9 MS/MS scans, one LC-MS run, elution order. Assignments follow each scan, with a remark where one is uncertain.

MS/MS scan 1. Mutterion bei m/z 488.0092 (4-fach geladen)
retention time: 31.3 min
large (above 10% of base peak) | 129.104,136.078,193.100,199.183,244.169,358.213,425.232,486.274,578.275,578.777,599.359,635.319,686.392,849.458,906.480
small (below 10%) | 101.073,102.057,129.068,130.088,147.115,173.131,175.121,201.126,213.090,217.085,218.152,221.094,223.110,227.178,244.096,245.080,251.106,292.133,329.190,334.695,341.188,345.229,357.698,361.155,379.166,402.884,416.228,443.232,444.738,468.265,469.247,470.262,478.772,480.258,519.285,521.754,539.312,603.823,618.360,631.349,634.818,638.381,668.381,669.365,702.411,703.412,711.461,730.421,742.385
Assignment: DKKPDSAPENEVVGHGLR isolated at M+1
Estimated probability: 0.65
Lower-ranked matches: anything else (0.35)
Precursor neutral mass: 1948.008 Da (M+1 peak)
Fragment annotation: 402.884 y11+++, 539.312 y5+, 638.381 y6+, 603.823 y11++, 175.121 y1+, 102.057 Imm-E, 345.229 y3+, 742.385 b7+

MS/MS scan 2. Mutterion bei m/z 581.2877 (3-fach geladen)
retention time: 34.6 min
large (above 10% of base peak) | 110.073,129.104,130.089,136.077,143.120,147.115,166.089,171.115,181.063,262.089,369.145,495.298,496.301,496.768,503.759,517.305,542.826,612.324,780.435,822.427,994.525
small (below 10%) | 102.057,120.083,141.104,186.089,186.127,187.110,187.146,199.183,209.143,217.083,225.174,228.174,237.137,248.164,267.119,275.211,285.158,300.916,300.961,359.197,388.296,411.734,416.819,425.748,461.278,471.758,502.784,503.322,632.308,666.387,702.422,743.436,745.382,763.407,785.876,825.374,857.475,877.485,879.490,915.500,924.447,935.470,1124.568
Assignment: GINM[+15.9949]NAEDVNYDIKK isolated at M+2
Estimated probability: 0.60
Lower-ranked matches: GINM[+15.9949]N[+0.9840]AEDVNYDIKK isolated at M+1 (0.35)
A deamidated peptide is hard to tell from a heavier isotope of the unmodified one.
Precursor neutral mass: 1740.841 Da (M+2 peak)
Fragment annotation under the best match: 143.120 a2+, 129.104 y1-H2O+, 147.115 y1+, 171.115 b2+, 136.077 Imm-Y, 780.435 y6+, 130.089 y1-NH3+, 994.525 y8+, 666.387 y5+, 275.211 y2+, 879.490 y7+, 388.296 y3+, 503.322 y4+, 763.407 y6-NH3+, 285.158 b3+, 102.057 Imm-E

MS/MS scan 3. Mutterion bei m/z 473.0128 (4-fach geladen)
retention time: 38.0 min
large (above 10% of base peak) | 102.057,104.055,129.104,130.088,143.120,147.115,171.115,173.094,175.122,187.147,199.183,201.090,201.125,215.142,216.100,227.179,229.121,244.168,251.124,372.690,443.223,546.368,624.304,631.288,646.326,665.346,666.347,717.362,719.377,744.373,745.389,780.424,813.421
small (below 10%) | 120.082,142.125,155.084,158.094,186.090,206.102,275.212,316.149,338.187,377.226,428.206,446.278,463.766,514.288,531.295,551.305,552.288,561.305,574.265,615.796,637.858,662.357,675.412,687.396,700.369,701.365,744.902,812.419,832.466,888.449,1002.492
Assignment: LTNADVGKDADLESAIKK isolated at M+1
Estimated probability: 0.90
Lower-ranked matches: -
Theoretical neutral mass: 1886.9949 Da; Species: Leuconostoc gasicomitatum; Precursor neutral mass: 1888.022 Da (M+1 peak)
Fragment annotation: 129.104 y1-H2O+, 147.115 y1+, 546.368 y5+, 187.147 a2+, 102.057 Imm-E, 215.142 b2+, 780.424 y15++, 130.088 y1-NH3+, 637.858 y12++, 275.212 y2+, 675.412 y6+, 744.902 y14++, 687.396 y13++

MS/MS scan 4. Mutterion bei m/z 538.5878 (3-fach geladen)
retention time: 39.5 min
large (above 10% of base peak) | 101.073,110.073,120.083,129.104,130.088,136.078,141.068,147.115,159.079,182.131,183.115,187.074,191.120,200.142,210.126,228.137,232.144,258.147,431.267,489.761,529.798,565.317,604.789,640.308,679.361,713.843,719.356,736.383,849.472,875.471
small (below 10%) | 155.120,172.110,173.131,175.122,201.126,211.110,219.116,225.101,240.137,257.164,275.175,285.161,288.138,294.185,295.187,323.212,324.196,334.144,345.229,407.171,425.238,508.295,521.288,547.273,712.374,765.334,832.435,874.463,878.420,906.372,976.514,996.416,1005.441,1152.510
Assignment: DAFADDERFDGVQK isolated at M+1
Estimated probability: 0.99
Lower-ranked matches: -
Theoretical neutral mass: 1611.7165 Da; Species: Leuconostoc gasicomitatum; Precursor neutral mass: 1612.742 Da (M+1 peak)
Fragment annotation: 120.083 Imm-F, 849.472 y7+, 159.079 a2+, 640.308 y11++, 200.142 internal VQ-CO, 129.104 y1-H2O+, 713.843 y12++, 187.074 b2+, 147.115 y1+, 228.137 internal VQ, 489.761 y8++, 604.789 y10++, 258.147 y2-NH3+, 101.073 Imm-Q, 191.120 internal AF-CO, 130.088 y1-NH3+, 431.267 y4+, 257.164 y2-H2O+, 275.175 y2+, 547.273 y9++, 219.116 internal AF, 334.144 b3+, 832.435 y7-NH3+, 285.161 internal GVQ, 425.238 y7++

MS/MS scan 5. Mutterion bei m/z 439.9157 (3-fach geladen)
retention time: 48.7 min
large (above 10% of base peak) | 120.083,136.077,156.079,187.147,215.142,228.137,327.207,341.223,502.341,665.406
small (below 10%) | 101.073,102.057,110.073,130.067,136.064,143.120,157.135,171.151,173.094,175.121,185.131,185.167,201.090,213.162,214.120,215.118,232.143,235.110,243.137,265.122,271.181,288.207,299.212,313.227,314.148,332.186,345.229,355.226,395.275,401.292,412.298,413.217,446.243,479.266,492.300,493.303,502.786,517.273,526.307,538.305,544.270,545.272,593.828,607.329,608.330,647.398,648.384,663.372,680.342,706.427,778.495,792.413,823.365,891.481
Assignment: LEAIVEHLVSAH
Estimated probability: 0.95
Lower-ranked matches: -
Theoretical neutral mass: 1316.7089 Da; Precursor neutral mass: 1316.725 Da
Fragment annotation: 215.142 a2+, 156.079 y1+, 110.073 Imm-H, 243.137 b2+, 446.243 y8++, 538.305 y10++, 332.186 y6++, 663.372 y6+, 792.413 y7+, 891.481 y8+, 526.307 y5+, 502.786 y9++, 413.217 y4+, 102.057 Imm-E, 314.148 y3+

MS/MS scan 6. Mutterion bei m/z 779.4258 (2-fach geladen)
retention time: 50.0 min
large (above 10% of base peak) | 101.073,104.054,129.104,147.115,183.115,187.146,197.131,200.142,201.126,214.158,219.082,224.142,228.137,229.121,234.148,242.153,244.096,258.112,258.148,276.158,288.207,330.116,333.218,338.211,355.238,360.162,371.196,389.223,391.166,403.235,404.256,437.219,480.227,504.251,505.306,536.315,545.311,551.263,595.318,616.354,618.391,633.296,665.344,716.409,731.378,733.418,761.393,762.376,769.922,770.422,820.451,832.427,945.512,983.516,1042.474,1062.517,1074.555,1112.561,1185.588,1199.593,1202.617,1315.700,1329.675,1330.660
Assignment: QLLQELTDAGVNQK isolated at M+1
Estimated probability: 0.99
Lower-ranked matches: -
Theoretical neutral mass: 1555.8206 Da; Species: Leuconostoc gasicomitatum; Precursor neutral mass: 1556.837 Da (M+1 peak)
Fragment annotation: 242.153 b2+, 214.158 a2+, 832.427 y8+, 770.422 p-H2O++ M+1, 355.238 b3+, 1074.555 y10+, 945.512 y9+, 769.922 p-H2O++, 389.223 y3+, 616.354 y6+, 147.115 y1+, 545.311 y5+, 129.104 y1-H2O+, 731.378 y7+, 338.211 b3-NH3+, 1315.700 y12+, 371.196 internal LQE, 595.318 b5-NH3+, 101.073 a1+, 1202.617 y11+, 1185.588 y11-NH3+, 224.142 b2-H2O+, 228.137 internal AGV, 258.148 y2-NH3+, 244.096 internal DAG

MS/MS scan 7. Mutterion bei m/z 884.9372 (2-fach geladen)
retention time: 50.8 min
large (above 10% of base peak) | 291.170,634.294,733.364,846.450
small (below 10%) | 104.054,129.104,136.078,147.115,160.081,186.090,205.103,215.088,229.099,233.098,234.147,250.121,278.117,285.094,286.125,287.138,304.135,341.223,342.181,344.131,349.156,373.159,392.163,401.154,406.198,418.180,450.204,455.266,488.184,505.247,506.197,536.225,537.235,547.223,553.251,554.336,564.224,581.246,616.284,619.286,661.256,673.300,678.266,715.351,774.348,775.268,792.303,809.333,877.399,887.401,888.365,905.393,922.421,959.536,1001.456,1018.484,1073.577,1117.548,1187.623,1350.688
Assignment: MTANYNNILVPMDGSK isolated at M+1
Estimated probability: 0.99
Lower-ranked matches: -
Theoretical neutral mass: 1766.8331 Da; Species: Leuconostoc gelidum; Precursor neutral mass: 1767.860 Da (M+1 peak)
Fragment annotation: 634.294 y6+, 846.450 y8+, 733.364 y7+, 291.170 y3+, 406.198 y4+, 616.284 y6-H2O+, 286.125 b3-H2O+, 233.098 b2+, 1187.623 y11+, 418.180 b4+, 215.088 b2-H2O+, 959.536 y9+, 205.103 a2+, 581.246 b5+, 905.393 b8-NH3+, 1073.577 y10+, 792.303 b7-NH3+, 104.054 Imm-M, 537.235 y5+, 401.154 b4-NH3+, 287.138 internal TAN, 278.117 internal NY, 344.131 internal PMD, 342.181 internal NNI, 922.421 b8+, 488.184 internal PMDGS, 186.090 internal AN, 304.135 b3+, 455.266 internal NNIL, 564.224 b5-NH3+, 553.251 a5+, 136.078 Imm-Y, 1018.484 b9-NH3+, 147.115 y1+, 1350.688 y12+, 715.351 y7-H2O+, 250.121 internal NY-CO, 450.204 internal TANY, 678.266 b6-NH3+, 392.163 internal NYN, 809.333 b7+, 129.104 y1-H2O+, 505.247 internal YNNI, 1117.548 b10-NH3+, 234.147 y2+, 349.156 internal ANY, 341.223 internal NIL

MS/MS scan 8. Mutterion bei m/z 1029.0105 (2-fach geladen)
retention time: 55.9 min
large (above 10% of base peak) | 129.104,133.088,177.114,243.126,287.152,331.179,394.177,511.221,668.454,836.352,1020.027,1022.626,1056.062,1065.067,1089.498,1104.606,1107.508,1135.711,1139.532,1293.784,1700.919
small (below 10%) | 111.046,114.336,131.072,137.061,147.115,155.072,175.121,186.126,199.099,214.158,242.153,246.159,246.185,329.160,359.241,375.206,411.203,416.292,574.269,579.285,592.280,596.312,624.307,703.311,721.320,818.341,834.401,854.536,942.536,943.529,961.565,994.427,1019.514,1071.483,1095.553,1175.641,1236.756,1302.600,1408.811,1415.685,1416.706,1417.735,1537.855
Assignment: QLDNGILYSFDQDDTAIK isolated at M+1
Estimated probability: 0.75
Lower-ranked matches: QLDN[+0.9840]GILYSFDQDDTAIK (0.10)
A deamidated peptide is hard to tell from a heavier isotope of the unmodified one.
Precursor neutral mass: 2056.006 Da (M+1 peak)
Fragment annotation under the best match: 511.221 b5-NH3+, 129.104 y1-H2O+, 1139.532 y10+, 1302.600 y11+, 1415.685 y12+, 147.115 y1+, 242.153 b2+, 624.307 b6-NH3+, 214.158 a2+

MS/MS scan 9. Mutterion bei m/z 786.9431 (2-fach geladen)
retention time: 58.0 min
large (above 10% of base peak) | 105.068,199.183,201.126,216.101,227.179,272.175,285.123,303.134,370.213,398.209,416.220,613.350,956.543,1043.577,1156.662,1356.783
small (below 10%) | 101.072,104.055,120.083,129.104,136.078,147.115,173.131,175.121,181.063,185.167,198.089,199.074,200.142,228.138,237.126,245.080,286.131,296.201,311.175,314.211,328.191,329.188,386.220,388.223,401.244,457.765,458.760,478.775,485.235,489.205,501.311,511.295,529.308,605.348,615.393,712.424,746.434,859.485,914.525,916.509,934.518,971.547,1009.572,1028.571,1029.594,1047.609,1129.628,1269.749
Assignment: SQSILSPFVNLNPR isolated at M+1
Estimated probability: 0.99
Lower-ranked matches: -
Theoretical neutral mass: 1570.8467 Da; Species: Leuconostoc gelidum; Precursor neutral mass: 1571.872 Da (M+1 peak)
Fragment annotation: 956.543 y8+, 1043.577 y9+, 285.123 b3-H2O+, 216.101 b2+, 1156.662 y10+, 398.209 b4-H2O+, 303.134 b3+, 1356.783 y12+, 201.126 internal SI, 272.175 y2+, 227.179 internal IL, 199.183 internal IL-CO, 613.350 y5+, 416.220 b4+, 314.211 internal SIL, 173.131 internal SI-CO, 1269.749 y11+, 175.121 y1+, 478.775 y8++, 199.074 b2-NH3+, 386.220 y3+, 388.223 a4+, 511.295 b5-H2O+, 296.201 internal SIL-H2O, 120.083 Imm-F, 712.424 y6+, 200.142 internal NL-CO, 311.175 internal QSI-H2O, 859.485 y7+, 501.311 a5+, 228.138 internal NL, 101.072 Imm-Q, 529.308 b5+, 198.089 b2-H2O+, 401.244 internal SILS, 329.188 internal QSI

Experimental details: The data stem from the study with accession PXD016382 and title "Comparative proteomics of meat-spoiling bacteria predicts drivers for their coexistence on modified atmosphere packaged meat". Sample details: material: bacterial cells; medium: meat simulation medium; time: exponential growth phase. The protease used was trypsin. Fragmentation: HCD; instrument: Q Exactive HF-X.